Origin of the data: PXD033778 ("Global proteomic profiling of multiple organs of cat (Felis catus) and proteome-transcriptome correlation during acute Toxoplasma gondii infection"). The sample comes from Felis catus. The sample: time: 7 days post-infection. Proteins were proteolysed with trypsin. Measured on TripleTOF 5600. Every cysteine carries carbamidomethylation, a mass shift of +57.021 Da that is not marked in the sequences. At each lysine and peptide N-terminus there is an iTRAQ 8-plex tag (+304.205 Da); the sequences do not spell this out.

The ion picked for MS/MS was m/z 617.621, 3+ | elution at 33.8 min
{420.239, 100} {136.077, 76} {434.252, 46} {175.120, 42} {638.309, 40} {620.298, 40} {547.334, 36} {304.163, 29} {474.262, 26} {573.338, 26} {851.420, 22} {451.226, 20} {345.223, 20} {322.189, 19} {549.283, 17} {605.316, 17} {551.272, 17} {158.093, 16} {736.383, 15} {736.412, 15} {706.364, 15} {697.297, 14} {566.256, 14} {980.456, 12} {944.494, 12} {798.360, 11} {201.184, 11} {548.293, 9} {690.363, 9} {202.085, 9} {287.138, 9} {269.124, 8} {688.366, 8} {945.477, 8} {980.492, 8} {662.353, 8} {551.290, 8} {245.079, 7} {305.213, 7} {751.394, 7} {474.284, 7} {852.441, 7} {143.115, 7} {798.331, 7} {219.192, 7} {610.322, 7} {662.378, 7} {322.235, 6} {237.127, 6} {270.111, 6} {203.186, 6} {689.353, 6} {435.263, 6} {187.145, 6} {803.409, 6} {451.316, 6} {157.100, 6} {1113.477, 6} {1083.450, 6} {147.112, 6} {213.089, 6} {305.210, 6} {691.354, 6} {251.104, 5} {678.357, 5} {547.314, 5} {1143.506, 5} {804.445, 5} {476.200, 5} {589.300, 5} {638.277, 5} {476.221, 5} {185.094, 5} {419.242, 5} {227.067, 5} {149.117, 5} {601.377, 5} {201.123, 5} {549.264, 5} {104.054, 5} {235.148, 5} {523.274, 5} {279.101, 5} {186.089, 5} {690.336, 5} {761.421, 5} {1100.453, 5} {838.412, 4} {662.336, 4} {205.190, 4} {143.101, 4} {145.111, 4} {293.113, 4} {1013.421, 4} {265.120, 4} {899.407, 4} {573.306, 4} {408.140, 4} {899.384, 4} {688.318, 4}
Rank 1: DMSISNTTMDEFR (confidence 99%)
Bond coverage: 12 of 12
Source protein: Cullin family profile domain-containing protein (CUL3, A0ABI7YR21)
Residues: 518-530
Stretches of unproven order: none
Peak labels: 175.120 y1; 322.189 y2; 451.226 y3; 566.256 y4; 697.297 y5; 798.331 y6; 899.384 y7; 1013.421 y8; 1100.453 y9; 420.239 b1; 551.272 b2; 638.309 b3; 751.394 b4; 838.412 b5; 158.093 y1-NH3; 1083.450 y9-NH3; 620.298 b3-H2O; 523.274 a2; 610.322 a3; 104.054 immonium M; 305.210 intact tag
Probably mixed in: DQGTYEDYVEGLR [z=3] - 345.223 y3; 474.262 y4; 548.293 b2; 605.316 b3; 706.364 b4; 851.420 y7; 980.456 y8